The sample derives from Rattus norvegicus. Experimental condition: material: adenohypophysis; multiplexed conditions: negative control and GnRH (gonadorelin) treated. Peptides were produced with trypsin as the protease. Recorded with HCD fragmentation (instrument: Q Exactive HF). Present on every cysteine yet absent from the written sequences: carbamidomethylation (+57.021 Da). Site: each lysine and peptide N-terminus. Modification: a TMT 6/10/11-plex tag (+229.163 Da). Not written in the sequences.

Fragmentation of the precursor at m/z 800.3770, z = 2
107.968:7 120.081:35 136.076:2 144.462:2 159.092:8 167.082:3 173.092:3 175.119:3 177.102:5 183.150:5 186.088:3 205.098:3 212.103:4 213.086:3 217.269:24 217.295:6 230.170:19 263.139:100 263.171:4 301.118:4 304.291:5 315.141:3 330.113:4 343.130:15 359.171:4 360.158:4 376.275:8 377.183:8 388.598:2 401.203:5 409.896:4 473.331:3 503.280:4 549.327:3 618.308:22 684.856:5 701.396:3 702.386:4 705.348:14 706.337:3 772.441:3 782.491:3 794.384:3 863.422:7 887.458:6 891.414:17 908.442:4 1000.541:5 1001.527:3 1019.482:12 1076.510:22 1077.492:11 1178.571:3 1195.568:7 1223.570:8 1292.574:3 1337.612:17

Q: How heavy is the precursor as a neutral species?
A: From (m/z − 1.00728) × 2 we get 1598.739 Da.

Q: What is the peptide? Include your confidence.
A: SWDSWQGFNPF
Chance of being right: 0.99

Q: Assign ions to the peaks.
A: [(120.081, "Imm-F"), (159.092, "Imm-W"), (177.102, "GF-CO internal"), (186.088, "QG internal"), (205.098, "GF internal"), (212.103, "NP internal"), (230.170, "intact tag"), (263.139, "y2+"), (359.171, "y3-H2O+"), (360.158, "y3-NH3+"), (377.183, "y3+"), (503.280, "b2+"), (618.308, "b3+"), (705.348, "b4+"), (863.422, "a5+"), (891.414, "b5+"), (1019.482, "b6+"), (1076.510, "b7+"), (1195.568, "a8+"), (1223.570, "b8+"), (1337.612, "b9+")]

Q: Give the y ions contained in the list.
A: y2 and y3.

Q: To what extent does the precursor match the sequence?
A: The m/z calculates to 800.3751, so the error is +2.4 ppm.